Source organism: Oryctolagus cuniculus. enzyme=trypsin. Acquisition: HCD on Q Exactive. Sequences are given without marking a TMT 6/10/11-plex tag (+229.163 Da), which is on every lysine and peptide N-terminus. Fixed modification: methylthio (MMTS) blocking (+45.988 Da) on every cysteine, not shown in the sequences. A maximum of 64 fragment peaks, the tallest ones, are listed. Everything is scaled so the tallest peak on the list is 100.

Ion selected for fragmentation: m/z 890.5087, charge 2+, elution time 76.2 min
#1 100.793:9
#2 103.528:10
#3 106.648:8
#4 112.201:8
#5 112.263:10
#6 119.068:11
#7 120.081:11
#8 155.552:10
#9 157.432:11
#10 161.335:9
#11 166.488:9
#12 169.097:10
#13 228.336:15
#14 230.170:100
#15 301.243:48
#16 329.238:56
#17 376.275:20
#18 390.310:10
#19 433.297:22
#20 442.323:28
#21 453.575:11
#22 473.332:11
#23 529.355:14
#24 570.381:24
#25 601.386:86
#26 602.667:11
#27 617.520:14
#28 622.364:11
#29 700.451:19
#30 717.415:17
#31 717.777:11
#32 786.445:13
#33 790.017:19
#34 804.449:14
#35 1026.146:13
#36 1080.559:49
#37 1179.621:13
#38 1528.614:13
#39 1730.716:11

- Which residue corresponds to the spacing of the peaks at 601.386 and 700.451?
  Gap: 99.065 | Match: valine (V) | Residue mass: 99.068

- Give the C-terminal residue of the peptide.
  Lysine [K].

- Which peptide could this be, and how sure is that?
  VLSGMSFEVPAGK (99%)

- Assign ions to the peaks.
  immonium F at 120.081, PA internal at 169.097, intact tag at 230.170, a(1) at 301.243, b(1) at 329.238, y(1) at 376.275, y(2) at 433.297, b(2) at 442.323, b(3) at 529.355, y(4) at 601.386, y(5) at 700.451, b(5) at 717.415, b(6)-H2O at 786.445, b(6) at 804.449, b(8) at 1080.559, b(9) at 1179.621